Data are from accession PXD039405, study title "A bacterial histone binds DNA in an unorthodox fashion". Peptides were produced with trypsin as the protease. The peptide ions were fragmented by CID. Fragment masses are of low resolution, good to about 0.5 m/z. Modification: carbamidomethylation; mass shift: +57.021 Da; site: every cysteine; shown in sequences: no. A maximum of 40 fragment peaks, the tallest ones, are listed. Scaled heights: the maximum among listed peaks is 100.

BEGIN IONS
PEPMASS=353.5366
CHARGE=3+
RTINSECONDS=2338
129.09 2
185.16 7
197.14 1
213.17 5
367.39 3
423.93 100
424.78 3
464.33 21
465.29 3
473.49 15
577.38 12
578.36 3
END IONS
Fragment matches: none made
Putative peptide: no reliable match
Precursor neutral mass: 1057.588 Da